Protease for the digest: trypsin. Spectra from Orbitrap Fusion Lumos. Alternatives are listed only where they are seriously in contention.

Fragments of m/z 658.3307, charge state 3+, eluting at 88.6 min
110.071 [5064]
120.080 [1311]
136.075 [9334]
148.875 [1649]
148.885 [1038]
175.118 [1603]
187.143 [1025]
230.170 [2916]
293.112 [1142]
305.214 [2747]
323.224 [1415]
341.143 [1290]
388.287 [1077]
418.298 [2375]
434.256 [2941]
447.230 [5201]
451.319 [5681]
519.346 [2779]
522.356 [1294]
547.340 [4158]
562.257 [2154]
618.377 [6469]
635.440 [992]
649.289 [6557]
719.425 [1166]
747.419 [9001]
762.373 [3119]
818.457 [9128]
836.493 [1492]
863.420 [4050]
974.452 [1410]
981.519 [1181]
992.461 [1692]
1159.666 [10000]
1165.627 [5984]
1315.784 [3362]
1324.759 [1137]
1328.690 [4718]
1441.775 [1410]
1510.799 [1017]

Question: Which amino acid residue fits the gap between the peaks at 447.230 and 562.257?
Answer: Gap of 115.027 observed, consistent with residue mass 115.027 for aspartate (D).

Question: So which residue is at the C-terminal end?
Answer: It is arginine (R).

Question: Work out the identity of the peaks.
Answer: 136.075 is imm(Y); 175.118 is y1; 293.112 is internal-YE; 305.214 is intact tag; 434.256 is b1; 447.230 is y4; 519.346 is a2; 547.340 is b2; 562.257 is y5; 618.377 is b3; 649.289 is y6; 719.425 is a4; 747.419 is b4; 762.373 is y7; 818.457 is b5; 863.420 is y8; 974.452 is y9-H2O; 981.519 is b6; 992.461 is y9

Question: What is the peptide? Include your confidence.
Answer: {"(+304.21)-EIAEAYETLSDANSR": "99%"}

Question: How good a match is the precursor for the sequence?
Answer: Calculation gives m/z 658.3309, hence an error of -0.4 ppm.

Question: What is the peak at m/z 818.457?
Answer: m/z 818.457, ion b5, the first 5 residues (EIAEA), charge 1+.

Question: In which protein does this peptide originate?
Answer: DnaJ homolog subfamily B member 9 (Dnajb9, Q9QYI6), residues 69 to 83.

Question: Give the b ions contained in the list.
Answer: b1, b2, b3, b4, b5 and b6.